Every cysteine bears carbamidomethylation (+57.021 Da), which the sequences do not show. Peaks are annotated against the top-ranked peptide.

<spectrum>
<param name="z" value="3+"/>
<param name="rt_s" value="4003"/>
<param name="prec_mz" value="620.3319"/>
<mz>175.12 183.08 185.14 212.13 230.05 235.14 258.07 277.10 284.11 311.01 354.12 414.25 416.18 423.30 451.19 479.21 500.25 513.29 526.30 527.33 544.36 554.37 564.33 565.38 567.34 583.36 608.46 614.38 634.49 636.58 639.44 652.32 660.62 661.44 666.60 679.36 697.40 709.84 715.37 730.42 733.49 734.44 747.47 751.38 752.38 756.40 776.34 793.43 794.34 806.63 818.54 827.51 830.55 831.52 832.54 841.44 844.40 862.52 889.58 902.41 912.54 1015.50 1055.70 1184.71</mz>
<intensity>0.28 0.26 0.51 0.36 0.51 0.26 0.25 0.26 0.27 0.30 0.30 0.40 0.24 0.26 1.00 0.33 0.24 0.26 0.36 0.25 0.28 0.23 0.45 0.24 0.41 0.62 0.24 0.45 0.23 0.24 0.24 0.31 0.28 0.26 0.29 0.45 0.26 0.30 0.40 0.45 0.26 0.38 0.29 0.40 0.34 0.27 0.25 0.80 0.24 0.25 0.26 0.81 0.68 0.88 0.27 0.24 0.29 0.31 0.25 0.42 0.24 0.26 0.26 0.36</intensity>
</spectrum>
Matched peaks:
185.14: y1
284.11: y2
583.36: y4
730.42: y5
827.51: y6
414.25: y6^2
1055.70: y8
1184.71: y9
709.84: y11^2
830.55: y14^2
183.08: b2-NH3
423.30: b5-H2O
451.19: b9-H2O^2
1015.50: b10-NH3
614.38: prec-H2O^3
Possible sequences:
#1 QAGALPHEDLPFWLVR(+10.01) 0.99
PTMs: a heavy SILAC label on R16 | Molecular formula: C81[13C]6H129N19[15N]4O22 | Calculated monoisotopic mass: 1857.9765 Da | Share of listed intensity explained: 31% | Source protein: Lipase maturation factor 2 (LMF2, Q9BU23) | Taxon: Homo sapiens

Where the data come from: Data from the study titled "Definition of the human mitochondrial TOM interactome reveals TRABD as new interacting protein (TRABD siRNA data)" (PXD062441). The sample derives from Homo sapiens. The proteins were cleaved with trypsin. The instrument was Orbitrap Ascend, and the fragmentation method was HCD. Fragments were measured at unit resolution, so match them within 0.5 m/z.